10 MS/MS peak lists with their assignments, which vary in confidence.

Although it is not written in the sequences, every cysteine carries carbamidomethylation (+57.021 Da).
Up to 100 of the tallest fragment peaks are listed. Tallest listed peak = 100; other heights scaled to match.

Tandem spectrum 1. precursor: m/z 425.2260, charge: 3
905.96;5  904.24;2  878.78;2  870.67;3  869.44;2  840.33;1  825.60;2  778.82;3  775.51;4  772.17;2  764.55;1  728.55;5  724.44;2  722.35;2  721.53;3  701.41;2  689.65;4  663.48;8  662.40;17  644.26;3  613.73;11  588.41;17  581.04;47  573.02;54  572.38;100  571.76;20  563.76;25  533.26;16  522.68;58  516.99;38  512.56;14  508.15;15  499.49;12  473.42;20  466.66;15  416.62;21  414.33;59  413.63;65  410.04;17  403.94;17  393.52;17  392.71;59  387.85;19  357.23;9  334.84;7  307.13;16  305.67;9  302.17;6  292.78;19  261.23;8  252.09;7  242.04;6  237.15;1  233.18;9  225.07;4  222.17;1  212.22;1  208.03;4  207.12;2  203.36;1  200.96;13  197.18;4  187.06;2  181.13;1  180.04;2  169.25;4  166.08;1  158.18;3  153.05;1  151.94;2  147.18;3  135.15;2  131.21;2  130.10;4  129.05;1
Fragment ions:
147.18	y1
533.26	y4
662.40	y5
775.51	y6
516.99	y8^2+
581.04	y9^2+
242.04	b2
307.13	b5^2+
130.10	y1-17
644.26	y5-18
571.76	y9-18^2+
225.07	b2-17
499.49	b4 or b8^2+
663.48	y5 isotope
Putative peptide: LQKEIEEQEK
Confidence in the match: confident
Next best: none close
Bonds covered: 6 of 9

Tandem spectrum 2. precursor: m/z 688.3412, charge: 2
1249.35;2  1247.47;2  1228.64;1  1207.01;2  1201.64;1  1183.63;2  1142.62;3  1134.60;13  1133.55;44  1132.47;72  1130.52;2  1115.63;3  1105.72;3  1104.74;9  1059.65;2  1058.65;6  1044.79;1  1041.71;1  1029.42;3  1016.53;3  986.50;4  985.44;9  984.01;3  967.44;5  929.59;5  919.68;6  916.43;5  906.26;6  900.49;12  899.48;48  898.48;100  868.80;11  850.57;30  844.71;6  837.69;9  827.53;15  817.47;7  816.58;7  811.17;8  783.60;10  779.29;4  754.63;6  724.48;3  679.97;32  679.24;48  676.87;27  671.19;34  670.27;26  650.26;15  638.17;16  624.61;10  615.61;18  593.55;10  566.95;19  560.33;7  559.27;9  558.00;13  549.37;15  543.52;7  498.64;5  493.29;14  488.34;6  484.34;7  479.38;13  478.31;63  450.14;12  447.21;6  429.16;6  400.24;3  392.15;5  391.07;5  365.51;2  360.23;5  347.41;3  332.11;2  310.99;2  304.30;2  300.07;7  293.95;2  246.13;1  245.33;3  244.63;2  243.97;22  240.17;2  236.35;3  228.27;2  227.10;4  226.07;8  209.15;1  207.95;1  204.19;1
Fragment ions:
243.97	y2
478.31	y4
593.55	y5
827.53	y7
1130.52	y9
549.37	b5
783.60	b7
898.48	b8
985.44	b9
493.29	b9^2+
1132.47	b10
566.95	b10^2+
615.61	b11^2+
226.07	y2-18
967.44	b9-18
1115.63	b10-17
679.24	p-18^2+
479.38	y4 isotope
899.48	b8 isotope
986.50	b9 isotope
1133.55	b10 isotope
Putative peptide: GSTFRPHDSFPK
Confidence in the match: confident
Next best: none close
Bonds covered: 7 of 11

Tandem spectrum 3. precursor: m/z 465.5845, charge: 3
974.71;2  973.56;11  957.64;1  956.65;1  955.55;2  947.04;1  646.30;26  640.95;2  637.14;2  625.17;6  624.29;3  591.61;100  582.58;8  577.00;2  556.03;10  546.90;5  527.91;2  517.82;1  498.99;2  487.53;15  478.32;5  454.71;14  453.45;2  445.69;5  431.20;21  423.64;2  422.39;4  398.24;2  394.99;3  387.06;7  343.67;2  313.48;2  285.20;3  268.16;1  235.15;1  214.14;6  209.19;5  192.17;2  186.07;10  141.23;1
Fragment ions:
973.56	b8
487.53	b8^2+
955.55	b8-18
478.32	b8-18^2+
431.20	y7^2+ or b7^2+
956.65	b8-18 isotope
Putative peptide: LCFLLGRLCSR
Confidence in the match: probable
Next best: none close
Bonds covered: 1 of 10

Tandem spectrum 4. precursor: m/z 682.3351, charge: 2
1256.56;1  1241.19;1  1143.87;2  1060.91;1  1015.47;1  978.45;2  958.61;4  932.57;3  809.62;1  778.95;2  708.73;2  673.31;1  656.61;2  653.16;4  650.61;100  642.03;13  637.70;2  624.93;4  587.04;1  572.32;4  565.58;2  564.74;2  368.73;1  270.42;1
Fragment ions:
656.61	b5
932.57	b7
Putative peptide: RIQEEM(ox)EKER
Confidence in the match: probable
Next best: none close
Bonds covered: 2 of 9

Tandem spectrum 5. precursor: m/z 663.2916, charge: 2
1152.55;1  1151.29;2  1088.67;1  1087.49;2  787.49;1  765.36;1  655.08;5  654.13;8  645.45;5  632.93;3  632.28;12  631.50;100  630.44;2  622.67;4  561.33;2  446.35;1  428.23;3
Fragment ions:
446.35	y3
561.33	y4
765.36	b7
428.23	y3-18
Putative peptide: SM(ox)SSLQDDRDR
Confidence in the match: probable
Next best: none close
Bonds covered: 2 of 10

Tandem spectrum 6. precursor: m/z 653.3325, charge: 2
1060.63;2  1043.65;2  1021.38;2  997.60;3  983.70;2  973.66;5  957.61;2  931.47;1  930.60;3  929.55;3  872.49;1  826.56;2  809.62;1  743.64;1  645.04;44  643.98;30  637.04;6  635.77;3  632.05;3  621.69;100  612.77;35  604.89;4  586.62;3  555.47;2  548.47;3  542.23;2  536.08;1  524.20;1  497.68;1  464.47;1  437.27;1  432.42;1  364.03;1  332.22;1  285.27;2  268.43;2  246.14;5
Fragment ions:
246.14	y2
643.98	p-18^2+
Putative peptide: QRLVASM(ox)EEAR
Confidence in the match: probable
Next best: none close
Bonds covered: 1 of 10

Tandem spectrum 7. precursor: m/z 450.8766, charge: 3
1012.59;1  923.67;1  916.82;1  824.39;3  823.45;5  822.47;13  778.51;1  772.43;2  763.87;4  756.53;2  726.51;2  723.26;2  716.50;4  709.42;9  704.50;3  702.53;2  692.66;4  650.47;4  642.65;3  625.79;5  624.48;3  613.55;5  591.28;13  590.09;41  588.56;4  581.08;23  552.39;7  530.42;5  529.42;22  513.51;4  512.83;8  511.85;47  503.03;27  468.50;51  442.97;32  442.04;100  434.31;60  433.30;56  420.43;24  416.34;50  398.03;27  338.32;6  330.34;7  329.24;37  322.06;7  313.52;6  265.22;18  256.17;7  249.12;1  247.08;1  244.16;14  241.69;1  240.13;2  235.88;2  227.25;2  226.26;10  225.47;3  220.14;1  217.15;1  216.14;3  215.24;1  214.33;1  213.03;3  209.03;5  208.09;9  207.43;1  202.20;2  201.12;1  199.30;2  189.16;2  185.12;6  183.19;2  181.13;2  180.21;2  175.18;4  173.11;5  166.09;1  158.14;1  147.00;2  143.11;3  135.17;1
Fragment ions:
175.18	y1
329.24	y3
416.34	y4
468.50	b8^2+
511.85	b9^2+
Putative peptide: KMM(ox)EDGINSPGR
Confidence in the match: possible
Next best: KM(ox)MEDGINSPGR [unlikely]
Same sequence; the site is what is uncertain.

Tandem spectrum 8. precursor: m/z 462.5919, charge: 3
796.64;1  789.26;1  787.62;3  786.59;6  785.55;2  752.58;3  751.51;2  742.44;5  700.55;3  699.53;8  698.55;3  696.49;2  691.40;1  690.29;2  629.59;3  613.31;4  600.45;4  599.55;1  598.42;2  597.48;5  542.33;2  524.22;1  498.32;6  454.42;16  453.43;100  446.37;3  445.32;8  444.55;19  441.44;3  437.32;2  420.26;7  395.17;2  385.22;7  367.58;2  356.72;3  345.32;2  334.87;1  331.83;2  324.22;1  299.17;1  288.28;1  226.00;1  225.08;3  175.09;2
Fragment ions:
385.22	y3
498.32	y4
597.48	y5
629.59	y10^2+
690.29	b5
444.55	b7^2+
598.42	y5 isotope
691.40	b5 isotope
Putative peptide: KWM(ox)EVVVITHK
Confidence in the match: confident
Next best: none close
Bonds covered: 5 of 10

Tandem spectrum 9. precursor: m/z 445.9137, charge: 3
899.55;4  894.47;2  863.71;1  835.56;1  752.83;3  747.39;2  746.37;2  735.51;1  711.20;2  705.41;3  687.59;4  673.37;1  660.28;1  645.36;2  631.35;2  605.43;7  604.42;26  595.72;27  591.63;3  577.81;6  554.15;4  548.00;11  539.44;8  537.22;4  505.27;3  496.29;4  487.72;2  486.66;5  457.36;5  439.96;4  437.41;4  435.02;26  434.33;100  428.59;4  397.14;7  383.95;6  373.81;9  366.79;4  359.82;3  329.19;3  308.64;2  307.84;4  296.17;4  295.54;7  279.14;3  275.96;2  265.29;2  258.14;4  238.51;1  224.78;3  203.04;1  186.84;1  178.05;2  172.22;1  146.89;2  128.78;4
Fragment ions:
554.15	y9^2+
457.36	b4
258.14	y2-18
595.72	b10^2+ or y10-18^2+
Putative peptide: KTNLFKNVDEK
Confidence in the match: confident
Next best: none close
Bonds covered: 2 of 10

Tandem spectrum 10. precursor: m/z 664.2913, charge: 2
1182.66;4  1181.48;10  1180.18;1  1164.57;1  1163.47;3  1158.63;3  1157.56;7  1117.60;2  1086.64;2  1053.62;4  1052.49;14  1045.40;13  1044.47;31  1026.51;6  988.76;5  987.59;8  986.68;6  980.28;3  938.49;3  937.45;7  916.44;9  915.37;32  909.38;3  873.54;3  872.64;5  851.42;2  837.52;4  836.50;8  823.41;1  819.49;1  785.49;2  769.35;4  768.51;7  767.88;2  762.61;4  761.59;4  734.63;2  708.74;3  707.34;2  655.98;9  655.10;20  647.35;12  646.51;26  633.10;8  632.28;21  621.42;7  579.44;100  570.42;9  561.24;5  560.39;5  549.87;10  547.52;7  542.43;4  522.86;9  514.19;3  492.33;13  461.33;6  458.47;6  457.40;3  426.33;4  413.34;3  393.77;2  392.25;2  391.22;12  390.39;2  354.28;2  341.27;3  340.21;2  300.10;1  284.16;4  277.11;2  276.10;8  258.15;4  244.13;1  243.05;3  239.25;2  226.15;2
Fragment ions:
276.10	y2
391.22	y3
492.33	y4
621.42	y5
768.51	y6
915.37	y7
1044.47	y8
522.86	y8^2+
1157.56	y9
579.44	y9^2+
284.16	b3
413.34	b4
560.39	b5
707.34	b6
836.50	b7
937.45	b8
1052.49	b9
1181.48	b10
258.15	y2-18
1026.51	y8-18
570.42	y9-18^2+
542.43	b5-18
1163.47	b10-18
655.10	p-18^2+
392.25	y3 isotope
769.35	y6 isotope
837.52	b7 isotope
916.44	y7 isotope
938.49	b8 isotope
1045.40	y8 isotope
1053.62	b9 isotope
1158.63	y9 isotope
1164.57	b10-18 isotope
1182.66	b10 isotope
Putative peptide: GLLEM(ox)M(ox)ETDEK
Confidence in the match: confident
Next best: none close
Bonds covered: 9 of 10

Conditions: This sample is of Homo sapiens origin. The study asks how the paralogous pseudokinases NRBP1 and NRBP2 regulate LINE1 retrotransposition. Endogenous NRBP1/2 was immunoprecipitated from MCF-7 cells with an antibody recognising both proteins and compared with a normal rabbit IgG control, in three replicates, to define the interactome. The digesting enzyme was trypsin. Expect fragment mass errors of up to 0.5 m/z.